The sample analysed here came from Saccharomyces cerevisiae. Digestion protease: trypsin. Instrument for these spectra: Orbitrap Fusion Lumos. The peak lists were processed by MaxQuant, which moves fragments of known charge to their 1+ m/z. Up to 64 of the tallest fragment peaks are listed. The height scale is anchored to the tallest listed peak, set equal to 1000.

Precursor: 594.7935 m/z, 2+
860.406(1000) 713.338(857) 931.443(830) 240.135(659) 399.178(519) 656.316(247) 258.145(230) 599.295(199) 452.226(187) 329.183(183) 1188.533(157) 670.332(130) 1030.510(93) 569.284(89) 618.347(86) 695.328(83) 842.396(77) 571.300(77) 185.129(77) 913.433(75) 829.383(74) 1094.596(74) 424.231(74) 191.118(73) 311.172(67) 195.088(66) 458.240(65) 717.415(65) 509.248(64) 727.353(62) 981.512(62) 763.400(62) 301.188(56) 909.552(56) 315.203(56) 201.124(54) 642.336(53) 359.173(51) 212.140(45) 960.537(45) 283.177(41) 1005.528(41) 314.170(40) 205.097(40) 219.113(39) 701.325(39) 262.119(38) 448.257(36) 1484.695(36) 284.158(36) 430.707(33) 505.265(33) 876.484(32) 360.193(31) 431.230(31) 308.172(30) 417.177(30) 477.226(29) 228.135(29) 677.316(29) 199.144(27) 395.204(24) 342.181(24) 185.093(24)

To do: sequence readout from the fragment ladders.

Precursor: m/z 594.7935; charge: 2+; neutral mass: 1187.572 Da.

y-ion series, C-terminus onward, starting at 19.018 (water plus a proton):
y1 205.097: +186.079 = W
y2 262.119: +57.022 = G
y3 399.178: +137.059 = H
y5 569.284: +170.106 = a gap that may be A + V, or G + L/I (this step gives no order)
y6 656.316: +87.032 = S
y7 713.338: +57.022 = G
y8 860.406: +147.068 = F
y9 931.443: +71.037 = A
y10 1030.510: +99.067 = V
Remaining mass between the last y ion and MH+: 158.07 = a gap that may be A + S, or G + T (this step gives no order)

The b ions, taken from the N-terminus, build up from a proton (1.007):
b(n) 258.145: +257.138 = a gap that may be E + K, or R + T (this step gives no order)
b(n) 329.183: +71.038 = A

Combined: <gap 158.07>VAFGS<gap 170.106>HGW. These steps give only the mass of each gap.

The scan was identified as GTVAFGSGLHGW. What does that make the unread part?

158.07 Da is GT, whose residues add up to 158.069.
170.106 Da is GL, whose residues add up to 170.106.
The peptide's calculated mass is 1187.572 Da.

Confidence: confident, 99%
Ions assigned: 191.118 (int. AF-CO), 195.088 (int. HG), 201.124 (int. TV), 205.097 (y1+), 219.113 (int. AF), 240.135 (b3-H2O+), 258.145 (b3+), 262.119 (y2+), 301.188 (a4+), 308.172 (int. GLH), 311.172 (b4-H2O+), 329.183 (b4+), 395.204 (int. SGLH), 399.178 (y3+), 430.707 (y8++), 458.240 (b5-H2O+), 569.284 (y5+), 656.316 (y6+), 695.328 (y7-H2O+), 713.338 (y7+), 842.396 (y8-H2O+), 860.406 (y8+), 913.433 (y9-H2O+), 931.443 (y9+), 1030.510 (y10+)